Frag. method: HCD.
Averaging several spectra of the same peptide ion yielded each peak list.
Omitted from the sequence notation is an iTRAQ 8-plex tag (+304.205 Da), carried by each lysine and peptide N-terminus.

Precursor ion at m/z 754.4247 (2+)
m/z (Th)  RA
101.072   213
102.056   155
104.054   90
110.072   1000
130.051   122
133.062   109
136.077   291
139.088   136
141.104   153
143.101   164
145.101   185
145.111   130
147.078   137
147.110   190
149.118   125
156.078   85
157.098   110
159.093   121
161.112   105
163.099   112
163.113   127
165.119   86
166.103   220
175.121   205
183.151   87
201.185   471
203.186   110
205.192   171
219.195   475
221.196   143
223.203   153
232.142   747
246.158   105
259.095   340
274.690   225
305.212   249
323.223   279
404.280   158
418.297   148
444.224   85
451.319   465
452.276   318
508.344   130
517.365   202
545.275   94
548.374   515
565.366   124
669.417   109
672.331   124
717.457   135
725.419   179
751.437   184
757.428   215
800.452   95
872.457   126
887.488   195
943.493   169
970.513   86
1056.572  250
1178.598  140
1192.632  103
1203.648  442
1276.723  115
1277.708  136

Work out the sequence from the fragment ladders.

Precursor m/z = 754.4247, charge = 2+, neutral mass = 1506.835 Da.

Here is the y series, read from the C-terminus and starting from water plus a proton (19.018):
y1 175.121: +156.103 = R
y2 232.142: +57.021 = G
y4 444.224: +212.082 = perhaps D + P (order unknown)
y5 545.275: +101.051 = T
y7 757.428: +212.153 = perhaps L/I + V (order unknown)
y8 872.457: +115.029 = D
y9 943.493: +71.036 = A
y10 1056.572: +113.079 = L/I
The gap from the last y ion to the whole peptide (MH+) is 451.27, which corresponds to F with the terminal +304.21

b ladder as read from the N-terminus, with a proton (1.007) as the base:
b2 565.366: +564.359 = perhaps F + L/I, after taking off the terminal +304.21 (order unknown)
b? 751.437: +186.071 = perhaps W, or A + D, or E + G (order unknown)
b? 1276.723: +525.286 = unidentified residues
Final b -> MH+ less water: 213.11 = perhaps G + R, or N + V (order unknown)

These steps get as far as FLAD[212.153 Da]T[212.082 Da]GR, leaving the gaps open. L is written for L/I.

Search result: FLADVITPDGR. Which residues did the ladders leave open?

VI weighs 212.152, for the gap of 212.153.
PD weighs 212.080, for the gap of 212.082.
The whole peptide comes to 1506.835 Da, against 1506.835 measured.

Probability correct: 0.99
Fragment assignments:
m/z 175.12: y1
m/z 232.14: y2
m/z 305.21: intact tag
m/z 444.22: y4
m/z 545.28: y5
m/z 565.37: b2
m/z 751.44: b4
m/z 757.43: y7
m/z 872.46: y8
m/z 943.49: y9
m/z 1056.57: y10
m/z 1276.72: b9
m/z 1277.71: b9+i